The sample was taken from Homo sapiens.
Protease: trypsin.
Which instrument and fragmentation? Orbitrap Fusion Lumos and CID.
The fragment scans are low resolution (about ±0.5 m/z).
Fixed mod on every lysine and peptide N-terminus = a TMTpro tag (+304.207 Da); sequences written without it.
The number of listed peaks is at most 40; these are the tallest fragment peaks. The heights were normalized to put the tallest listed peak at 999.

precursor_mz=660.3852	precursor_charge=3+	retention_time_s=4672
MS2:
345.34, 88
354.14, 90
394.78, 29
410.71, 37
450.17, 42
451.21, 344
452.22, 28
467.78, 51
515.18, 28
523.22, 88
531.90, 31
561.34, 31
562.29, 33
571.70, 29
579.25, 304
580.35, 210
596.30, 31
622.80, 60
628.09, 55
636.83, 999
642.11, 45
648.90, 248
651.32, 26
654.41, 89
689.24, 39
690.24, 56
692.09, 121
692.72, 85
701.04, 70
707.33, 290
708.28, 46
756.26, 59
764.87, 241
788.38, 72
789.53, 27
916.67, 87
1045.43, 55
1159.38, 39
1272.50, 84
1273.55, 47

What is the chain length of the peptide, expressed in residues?
It has 12 residues.

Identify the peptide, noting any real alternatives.
1. PLSSVQENIQQK, almost certain

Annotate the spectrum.
ion	m/z
b4++ or y3-H2O++	345.34
y3++	354.14
y4++	410.71
y1	451.21
y1 M+1	452.22
y5++	467.78
b2	515.18
b7++ or y6-H2O++	523.22
y2-H2O	561.34
y2-NH3	562.29
y2	579.25
y7++	596.30
b9++	636.83
p-H2O+++	654.41
y3-NH3	690.24
b10-H2O++	692.09
b10++	701.04
y3	707.33
y3 M+1	708.28
b11++	764.87
b5	788.38
b7	1045.43
b8	1159.38
b9	1272.50
b9 M+1	1273.55